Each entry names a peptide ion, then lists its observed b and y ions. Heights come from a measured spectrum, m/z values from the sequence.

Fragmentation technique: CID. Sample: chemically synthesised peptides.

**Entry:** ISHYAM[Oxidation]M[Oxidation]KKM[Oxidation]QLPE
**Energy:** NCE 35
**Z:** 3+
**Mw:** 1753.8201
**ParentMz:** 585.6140
       m/z    rel_int      label
   201.123      0.010         b2
   245.113      0.380         y2
   251.126      0.001      b4 2+
   338.182      0.038         b3
   358.197      0.015         y3
   360.163      0.004      b6 2+
   381.197      0.001      y6 2+
   433.680      0.006      b7 2+
   445.244      0.006      y7 2+
   486.256      0.006         y4
   497.728      0.276      b8 2+
   501.246      0.035         b4
   561.775      0.018      b9 2+
   572.283      0.017         b5
   592.280      0.012      y9 2+
   627.798      0.057     y10 2+
   633.291      0.005         y5
   635.293      0.017     b10 2+
   699.322      0.083     b11 2+
   709.330      0.249     y11 2+
   719.318      0.011         b6
   755.864      1.000     b12 2+
   761.386      0.017         y6
   777.859      0.188     y12 2+
   804.391      0.019     b13 2+
   821.375      0.049     y13 2+
   866.354      0.009         b7
   889.481      0.003         y7
   994.448      0.006         b8
  1036.517      0.001         y8
  1122.543      0.001         b9
  1254.589      0.001        y10
  1397.637      0.001        b11

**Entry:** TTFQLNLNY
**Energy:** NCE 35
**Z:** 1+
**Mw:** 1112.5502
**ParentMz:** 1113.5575
       m/z    rel_int      label
   350.171      0.006         b3
   409.208      0.014         y3
   478.230      0.052         b4
   523.251      0.052         y4
   591.314      0.198         b5
   636.335      0.145         y5
   705.357      0.206         b6
   764.394      0.138         y6
   818.441      1.000         b7
   911.462      0.180         y7
   932.484      0.948         b8
  1012.510      0.003         y8

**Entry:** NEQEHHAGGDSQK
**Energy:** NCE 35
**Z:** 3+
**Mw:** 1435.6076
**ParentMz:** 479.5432
       m/z    rel_int      label
   138.089      0.044      y2 2+
   147.113      0.063         y1
   244.093      0.242         b2
   275.171      0.067         y2
   296.140      0.040      y6 2+
   331.659      0.066      y7 2+
   362.203      0.406         y3
   372.151      0.130         b3
   388.160      0.206      b6 2+
   400.188      1.000      y8 2+
   423.678      0.183      b7 2+
   468.718      0.430      y9 2+
   480.700      0.031      b9 2+
   501.194      0.085         b4
   533.239      0.162     y10 2+
   534.252      0.114         y5
   538.213      0.412     b10 2+
   591.273      0.361         y6
   597.268      0.724     y11 2+
   638.253      0.041         b5
   645.758      0.169     b12 2+
   661.790      0.292     y12 2+
   662.310      0.292         y7
   775.312      0.009         b6
   799.369      0.043         y8
   846.349      0.012         b7
   936.428      0.032         y9

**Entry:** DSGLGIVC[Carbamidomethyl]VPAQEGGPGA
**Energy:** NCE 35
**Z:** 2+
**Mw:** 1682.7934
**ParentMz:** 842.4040
       m/z    rel_int      label
   244.129      0.004         y3
   260.088      0.002         b3
   301.151      0.014         y4
   358.172      0.005         y5
   373.172      0.036         b4
   430.193      0.066         b5
   487.215      0.052         y6
   543.277      0.120         b6
   615.273      0.102         y7
   642.346      0.116         b7
   686.310      0.070         y8
   783.363      1.000         y9
   802.376      0.103         b8
   882.432      0.090        y10
   901.445      0.373         b9
   998.498      0.110        b10
  1042.462      0.156        y11
  1069.535      0.081        b11
  1141.531      0.268        y12
  1197.593      0.039        b12
  1254.615      0.700        y13
  1311.636      0.047        y14
  1326.636      0.042        b13
  1383.657      0.071        b14
  1440.679      0.045        b15
  1481.742      0.031        y16
  1537.732      0.002        b16

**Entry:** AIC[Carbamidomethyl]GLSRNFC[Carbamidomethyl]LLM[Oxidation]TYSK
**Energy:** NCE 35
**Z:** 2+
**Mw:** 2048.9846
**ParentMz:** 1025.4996
       m/z    rel_int      label
   397.208      0.074         y3
   402.181      0.111         b4
   436.724      0.015      b8 2+
   498.256      0.311         y4
   510.258      0.088      b9 2+
   515.265      0.039         b5
   516.249      0.048      y8 2+
   590.273      0.066     b10 2+
   645.291      0.217         y5
   646.804      0.126     y10 2+
   646.816      0.126     b11 2+
   703.358      0.152     b12 2+
   724.855      0.114     y11 2+
   758.375      0.143         y6
   758.398      0.143         b7
   768.371      0.056     y12 2+
   776.875      0.207     b13 2+
   824.913      0.013     y13 2+
   827.399      0.050     b14 2+
   853.424      0.398     y14 2+
   871.459      0.103         y7
   872.441      0.316         b8
   908.931      0.104     b15 2+
   933.439      0.193     y15 2+
   952.447      0.427     b16 2+
  1019.509      0.051         b9
  1179.540      0.139        b10
  1292.601      0.469        y10
  1292.624      0.469        b11
  1405.708      1.000        b12
  1448.703      0.090        y11
  1535.734      0.023        y12
  1552.743      0.315        b13
  1653.791      0.224        b14
  1705.840      0.023        y14
  1816.854      0.198        b15
  1903.886      0.097        b16

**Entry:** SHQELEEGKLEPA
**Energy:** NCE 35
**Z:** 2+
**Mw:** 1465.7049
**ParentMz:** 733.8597
       m/z    rel_int      label
   225.098      0.066         b2
   316.150      0.017         y3
   353.157      0.039         b3
   372.200      0.002      y7 2+
   429.234      0.010         y4
   436.722      0.001      y8 2+
   482.199      0.056         b4
   493.264      0.001      y9 2+
   519.746      0.012      b9 2+
   557.329      0.066         y5
   576.288      0.023     b10 2+
   595.283      0.087         b5
   614.351      0.092         y6
   621.814      0.009     y11 2+
   640.810      0.437     b11 2+
   689.336      0.141     b12 2+
   724.326      0.148         b6
   743.393      0.040         y7
   853.369      0.108         b7
   872.436      0.077         y8
   910.390      0.044         b8
   985.520      0.062         y9
  1038.485      0.082         b9
  1114.563      0.073        y10
  1151.569      0.098        b10
  1242.621      0.102        y11
  1280.612      1.000        b11

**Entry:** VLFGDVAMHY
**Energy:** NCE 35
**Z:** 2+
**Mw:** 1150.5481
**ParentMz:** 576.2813
       m/z    rel_int      label
   182.081      0.013         y1
   213.160      0.211         b2
   319.140      0.038         y2
   360.228      0.055         b3
   368.160      0.001      y6 2+
   417.250      0.018         b4
   450.181      0.055         y3
   470.205      0.362      y8 2+
   485.744      0.086      b9 2+
   521.218      0.142         y4
   526.747      0.059      y9 2+
   532.277      0.038         b5
   620.286      0.059         y5
   631.345      0.062         b6
   702.382      0.033         b7
   735.313      0.072         y6
   792.334      0.272         y7
   833.423      0.023         b8
   939.403      1.000         y8
   970.482      0.030         b9
  1052.487      0.022         y9

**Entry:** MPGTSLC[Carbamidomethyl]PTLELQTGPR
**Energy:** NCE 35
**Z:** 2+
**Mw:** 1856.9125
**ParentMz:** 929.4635
       m/z    rel_int      label
   272.172      0.003         y2
   286.122      0.001         b3
   329.193      0.016         y3
   387.170      0.027         b4
   430.241      0.047         y4
   457.259      0.010      y8 2+
   474.202      0.027         b5
   556.309      0.011     y10 2+
   558.299      0.043         y5
   587.286      0.047         b6
   636.324      0.032     y11 2+
   671.383      0.162         y6
   692.866      0.006     y12 2+
   736.382      0.007     y13 2+
   747.316      0.118         b7
   786.906      0.006     y14 2+
   800.426      0.144         y7
   815.417      0.026     y15 2+
   844.369      0.008         b8
   863.943      0.339     y16 2+
   913.510      0.047         y8
   945.417      0.007         b9
  1014.558      0.044         y9
  1058.501      0.030        b10
  1111.611      1.000        y10
  1187.543      0.041        b11
  1271.641      0.521        y11
  1300.628      0.023        b12
  1384.725      0.129        y12
  1428.686      0.022        b13
  1471.757      0.110        y13
  1529.734      0.010        b14
  1572.805      0.014        y14
  1586.755      0.005        b15
  1629.827      0.033        y15
  1683.808      0.003        b16
  1726.879      0.007        y16

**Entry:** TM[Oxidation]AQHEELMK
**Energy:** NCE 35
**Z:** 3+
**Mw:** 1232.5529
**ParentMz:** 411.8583
       m/z    rel_int      label
   147.113      0.026         y1
   196.122      0.001      y3 2+
   249.090      0.058         b2
   278.153      0.012         y2
   293.126      0.048      b5 2+
   320.127      0.012         b3
   357.647      0.035      b6 2+
   393.694      0.088      y6 2+
   422.169      0.016      b7 2+
   448.186      0.016         b4
   457.724      0.020      y7 2+
   478.711      0.040      b8 2+
   493.242      1.000      y8 2+
   520.280      0.039         y4
   544.231      0.022      b9 2+
   566.760      0.229      y9 2+
   585.245      0.008         b5
   649.323      0.063         y5
   714.288      0.001         b6
   786.381      0.032         y6
   843.330      0.009         b7
   914.440      0.001         y7
   956.414      0.027         b8

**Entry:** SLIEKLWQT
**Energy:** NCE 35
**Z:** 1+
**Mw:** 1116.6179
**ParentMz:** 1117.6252
       m/z    rel_int      label
   314.207      0.005         b3
   434.203      0.004         y3
   443.250      0.095         b4
   547.287      0.005         y4
   571.345      0.144         b5
   675.382      0.112         y5
   684.429      0.687         b6
   804.425      0.095         y6
   870.508      0.797         b7
   917.509      0.057         y7
   998.567      1.000         b8
  1030.593      0.003         y8

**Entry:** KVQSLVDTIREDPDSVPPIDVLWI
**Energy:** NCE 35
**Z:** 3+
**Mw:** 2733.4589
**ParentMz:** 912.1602
       m/z    rel_int      label
   318.181      0.035         y2
   328.211      0.002      b6 2+
   356.229      0.002         b3
   385.724      0.001      b7 2+
   431.265      0.010         y3
   436.248      0.001      b8 2+
   443.261      0.001         b4
   530.334      0.003         y4
   556.345      0.002         b5
   570.840      0.009     b10 2+
   635.362      0.025     b11 2+
   645.361      0.005         y5
   655.414      0.005         b6
   692.875      0.038     b12 2+
   741.402      0.002     b13 2+
   758.445      0.002         y6
   770.441      0.008         b7
   798.915      0.015     b14 2+
   842.431      0.022     b15 2+
   855.497      0.026         y7
   871.488      0.009         b8
   875.954      0.012     y15 2+
   891.965      1.000     b16 2+
   932.496      0.004     y16 2+
   940.492      0.020     b17 2+
   952.550      0.414         y8
   984.572      0.006         b9
   989.018      0.002     b18 2+
  1040.533      0.004     y18 2+
  1045.560      0.063     b19 2+
  1051.619      0.006         y9
  1090.068      0.001     y19 2+
  1103.073      0.069     b20 2+
  1138.651      0.006        y10
  1140.674      0.002        b10
  1152.608      0.185     b21 2+
  1209.150      0.688     b22 2+
  1254.155      0.004     y22 2+
  1269.716      0.003        b11
  1302.189      0.022     b23 2+
  1303.689      0.010     y23 2+
  1350.730      0.007        y12
  1384.743      0.005        b12
  1465.757      0.001        y13
  1481.796      0.001        b13
  1594.800      0.001        y14
  1596.823      0.001        b14
  1683.855      0.001        b15
  1782.923      0.002        b16

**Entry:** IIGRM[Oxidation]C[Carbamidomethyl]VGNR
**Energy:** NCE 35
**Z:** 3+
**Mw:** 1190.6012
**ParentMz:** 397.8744
       m/z    rel_int      label
   145.085      0.002      y2 2+
   175.119      0.004         y1
   220.653      0.004      b4 2+
   227.175      0.100         b2
   284.197      0.002         b3
   289.162      0.002         y2
   294.170      0.006      b5 2+
   303.145      0.004      y5 2+
   346.183      0.052         y3
   374.186      0.016      b6 2+
   376.663      0.115      y6 2+
   423.720      0.025      b7 2+
   440.298      0.005         b4
   445.252      0.010         y4
   452.231      0.007      b8 2+
   454.713      0.010      y7 2+
   483.224      1.000      y8 2+
   509.252      0.025      b9 2+
   539.766      0.236      y9 2+
   587.333      0.003         b5
   605.282      0.003         y5
   747.364      0.001         b6
   752.318      0.001         y6
   846.432      0.001         b7

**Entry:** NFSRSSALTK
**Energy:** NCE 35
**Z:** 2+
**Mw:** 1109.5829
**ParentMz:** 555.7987
       m/z    rel_int      label
   248.160      0.269         y2
   260.160      0.005      y5 2+
   262.119      0.042         b2
   349.151      0.017         b3
   361.245      0.113         y3
   375.680      0.013      b7 2+
   425.243      0.095      y8 2+
   432.222      0.109      b8 2+
   432.282      0.109         y4
   482.746      0.141      b9 2+
   498.777      0.159      y9 2+
   505.252      0.086         b4
   519.314      0.053         y5
   592.284      0.027         b5
   606.346      0.083         y6
   679.316      0.071         b6
   750.353      0.275         b7
   762.447      0.030         y7
   849.479      0.225         y8
   863.437      1.000         b8
   964.485      0.650         b9
   996.547      0.013         y9

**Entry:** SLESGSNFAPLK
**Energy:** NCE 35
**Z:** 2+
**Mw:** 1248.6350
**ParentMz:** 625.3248
       m/z    rel_int      label
   201.123      0.141         b2
   260.197      0.029         y2
   330.166      0.126         b3
   345.203      0.002      y6 2+
   357.250      1.000         y3
   417.198      0.075         b4
   417.229      0.075      y8 2+
   428.287      0.466         y4
   460.745      0.003      y9 2+
   474.219      0.047         b5
   525.267      0.386     y10 2+
   561.251      0.036         b6
   575.355      0.125         y5
   581.809      0.027     y11 2+
   675.294      0.087         b7
   689.398      0.109         y6
   776.430      0.164         y7
   822.363      0.201         b8
   833.452      0.323         y8
   893.400      0.510         b9
   920.484      0.640         y9
   990.453      0.016        b10
  1049.526      0.450        y10
  1103.537      0.094        b11